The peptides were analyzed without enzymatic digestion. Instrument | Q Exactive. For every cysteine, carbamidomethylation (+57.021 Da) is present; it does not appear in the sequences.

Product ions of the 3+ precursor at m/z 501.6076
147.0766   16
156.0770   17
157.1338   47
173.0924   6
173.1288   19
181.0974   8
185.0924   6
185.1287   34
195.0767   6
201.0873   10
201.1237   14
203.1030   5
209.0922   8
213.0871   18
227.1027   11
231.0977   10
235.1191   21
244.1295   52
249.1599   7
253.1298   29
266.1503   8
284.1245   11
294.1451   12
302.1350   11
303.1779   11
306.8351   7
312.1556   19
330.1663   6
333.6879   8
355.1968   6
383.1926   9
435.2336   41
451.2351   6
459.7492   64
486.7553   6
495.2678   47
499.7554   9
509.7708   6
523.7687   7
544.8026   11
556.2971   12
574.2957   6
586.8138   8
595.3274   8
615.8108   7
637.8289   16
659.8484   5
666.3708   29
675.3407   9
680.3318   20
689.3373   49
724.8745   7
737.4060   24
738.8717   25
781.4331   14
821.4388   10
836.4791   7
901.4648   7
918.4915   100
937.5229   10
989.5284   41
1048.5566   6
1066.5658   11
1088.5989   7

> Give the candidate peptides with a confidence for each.
  LAETVAPAVRGANPH - 99%

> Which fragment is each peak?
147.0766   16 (?)
156.0770   17 (y1)
157.1338   47 (a2)
173.0924   6 (int AE-CO)
173.1288   19 (int TV-CO)
181.0974   8 (?)
185.0924   6 (?)
185.1287   34 (b2)
195.0767   6 (?)
201.0873   10 (int AE)
201.1237   14 (int TV)
203.1030   5 (int ET-CO)
209.0922   8 (?)
213.0871   18 (int ET-H2O)
227.1027   11 (?)
231.0977   10 (int ET)
235.1191   21 (y2-H2O)
244.1295   52 (?)
249.1599   7 (?)
253.1298   29 (y2)
266.1503   8 (?)
284.1245   11 (int AET-H2O)
294.1451   12 (?)
302.1350   11 (int AET)
303.1779   11 (?)
306.8351   7 (?)
312.1556   19 (int ETV-H2O)
330.1663   6 (int ETV)
333.6879   8 (?)
355.1968   6 (?)
383.1926   9 (?)
435.2336   41 (?)
451.2351   6 (y9-NH3++)
459.7492   64 (y9++)
486.7553   6 (y10-NH3++)
495.2678   47 (y10++)
499.7554   9 (?)
509.7708   6 (?)
523.7687   7 (?)
544.8026   11 (y11++)
556.2971   12 (?)
574.2957   6 (?)
586.8138   8 (y12-NH3++)
595.3274   8 (y12++)
615.8108   7 (?)
637.8289   16 (?)
659.8484   5 (y13++)
666.3708   29 (?)
675.3407   9 (?)
680.3318   20 (?)
689.3373   49 (?)
724.8745   7 (?)
737.4060   24 (?)
738.8717   25 (?)
781.4331   14 (?)
821.4388   10 (y8)
836.4791   7 (?)
901.4648   7 (y9-NH3)
918.4915   100 (y9)
937.5229   10 (?)
989.5284   41 (y10)
1048.5566   6 (?)
1066.5658   11 (?)
1088.5989   7 (y11)